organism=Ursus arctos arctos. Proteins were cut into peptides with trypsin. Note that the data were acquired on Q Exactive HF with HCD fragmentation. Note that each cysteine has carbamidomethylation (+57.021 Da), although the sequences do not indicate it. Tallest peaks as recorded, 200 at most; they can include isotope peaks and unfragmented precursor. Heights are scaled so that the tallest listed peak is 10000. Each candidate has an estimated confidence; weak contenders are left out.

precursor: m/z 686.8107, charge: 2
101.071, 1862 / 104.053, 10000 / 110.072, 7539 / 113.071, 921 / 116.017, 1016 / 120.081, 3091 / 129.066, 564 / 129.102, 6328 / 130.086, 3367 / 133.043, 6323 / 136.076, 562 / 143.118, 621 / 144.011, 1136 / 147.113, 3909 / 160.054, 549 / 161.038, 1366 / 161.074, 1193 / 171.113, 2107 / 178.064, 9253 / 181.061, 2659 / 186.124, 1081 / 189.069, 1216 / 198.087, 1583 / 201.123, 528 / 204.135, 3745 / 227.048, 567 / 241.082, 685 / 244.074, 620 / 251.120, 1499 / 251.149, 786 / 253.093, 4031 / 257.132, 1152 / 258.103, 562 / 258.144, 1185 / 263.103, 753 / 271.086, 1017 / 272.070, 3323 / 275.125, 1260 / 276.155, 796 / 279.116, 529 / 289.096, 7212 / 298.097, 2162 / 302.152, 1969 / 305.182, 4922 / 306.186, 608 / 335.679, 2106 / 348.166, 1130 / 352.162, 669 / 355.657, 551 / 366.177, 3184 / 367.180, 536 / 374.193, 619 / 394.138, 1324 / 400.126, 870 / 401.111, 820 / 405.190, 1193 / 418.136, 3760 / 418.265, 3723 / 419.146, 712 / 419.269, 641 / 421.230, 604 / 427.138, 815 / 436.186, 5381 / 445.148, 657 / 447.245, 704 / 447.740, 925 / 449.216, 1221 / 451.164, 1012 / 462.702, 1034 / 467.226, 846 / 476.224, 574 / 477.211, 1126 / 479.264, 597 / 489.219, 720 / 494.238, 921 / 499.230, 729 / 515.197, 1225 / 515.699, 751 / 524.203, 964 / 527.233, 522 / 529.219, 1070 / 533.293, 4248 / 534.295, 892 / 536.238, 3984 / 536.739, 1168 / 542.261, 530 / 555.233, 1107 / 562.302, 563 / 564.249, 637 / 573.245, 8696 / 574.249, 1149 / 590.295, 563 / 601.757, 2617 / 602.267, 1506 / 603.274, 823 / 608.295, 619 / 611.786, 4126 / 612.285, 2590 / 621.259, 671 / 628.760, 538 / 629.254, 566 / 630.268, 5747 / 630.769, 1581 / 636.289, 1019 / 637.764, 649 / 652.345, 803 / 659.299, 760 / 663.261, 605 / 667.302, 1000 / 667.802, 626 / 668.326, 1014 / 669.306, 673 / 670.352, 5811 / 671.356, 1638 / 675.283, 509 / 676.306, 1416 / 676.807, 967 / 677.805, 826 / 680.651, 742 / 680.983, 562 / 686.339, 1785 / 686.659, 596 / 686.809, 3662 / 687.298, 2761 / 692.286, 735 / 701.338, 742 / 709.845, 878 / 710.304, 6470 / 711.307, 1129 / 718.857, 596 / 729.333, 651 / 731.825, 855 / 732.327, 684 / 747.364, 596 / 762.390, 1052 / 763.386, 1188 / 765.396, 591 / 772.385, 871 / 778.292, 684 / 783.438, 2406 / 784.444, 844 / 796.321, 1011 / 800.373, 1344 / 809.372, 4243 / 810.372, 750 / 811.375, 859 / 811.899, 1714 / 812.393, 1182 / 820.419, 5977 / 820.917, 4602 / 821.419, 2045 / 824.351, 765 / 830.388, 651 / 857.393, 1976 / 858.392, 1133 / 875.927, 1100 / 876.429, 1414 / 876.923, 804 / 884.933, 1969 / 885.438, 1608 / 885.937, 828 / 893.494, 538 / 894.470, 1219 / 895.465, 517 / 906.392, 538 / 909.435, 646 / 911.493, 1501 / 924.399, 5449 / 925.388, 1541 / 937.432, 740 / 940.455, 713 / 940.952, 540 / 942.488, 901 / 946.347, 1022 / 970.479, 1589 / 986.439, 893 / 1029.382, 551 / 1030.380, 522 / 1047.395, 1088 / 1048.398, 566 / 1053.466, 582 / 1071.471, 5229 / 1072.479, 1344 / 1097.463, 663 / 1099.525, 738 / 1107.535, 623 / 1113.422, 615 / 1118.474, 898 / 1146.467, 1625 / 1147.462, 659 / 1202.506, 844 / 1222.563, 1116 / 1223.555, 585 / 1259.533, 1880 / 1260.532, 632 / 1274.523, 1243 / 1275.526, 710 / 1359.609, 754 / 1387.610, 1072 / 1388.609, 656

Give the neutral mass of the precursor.
Subtract 1.00728 from the m/z and multiply the result by 2: 1371.607 Da.

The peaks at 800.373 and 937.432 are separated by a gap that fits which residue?
For a gap of 137.059, the match is histidine (H), with residue mass 137.059.

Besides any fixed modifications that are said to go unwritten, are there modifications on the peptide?
The answer is no.

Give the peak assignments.
147.113 y1, 276.155 y2, 436.186 y3, 573.245 y4, 710.304 y5, 355.657 y5++, 809.372 y6, 405.190 y6++, 924.399 y7, 462.702 y7++, 1071.471 y8, 536.238 y8++, 1202.506 y9, 601.757 y9++, 1259.533 y10, 630.268 y10++, 171.113 b2, 302.152 b3, 564.249 b5, 800.373 b7, 937.432 b8, 1097.463 b9, 129.102 y1-H2O, 130.086 y1-NH3, 258.144 y2-H2O, 555.233 y4-H2O, 906.392 y7-H2O, 1053.466 y8-H2O, 527.233 y8-H2O++, 621.259 y10-H2O++, 143.118 a2, 772.385 a7, 909.435 a8, 686.809 prec++, 352.162 internal-DVH, 374.193 internal-VHH, 427.138 internal-HCE, 451.164 internal-GMFD, 489.219 internal-DVHH, 499.230 internal-FDVH, 104.053 imm(M), 110.072 imm(H), 120.081 imm(F), 133.043 imm(C(cam)), 536.739 y8++ 13C, 574.249 y4 13C, 630.769 y10++ 13C, 711.307 y5 13C, 810.372 y6 13C, 1072.479 y8 13C, 1260.532 y10 13C

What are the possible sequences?
LGMFDVHHCEK (0.99)
Another precursor seems to contribute: CQEPCRDTVQIHDITGK (3+), giving 204.135 y2, 289.096 b2, 305.182 y3, 418.136 b3, 418.265 y4, 533.293 y5, 670.352 y6, 783.438 y7, 911.493 y8, 946.347 b7, 1047.395 b8, 1146.467 b9, 1274.523 b10, 1387.610 b11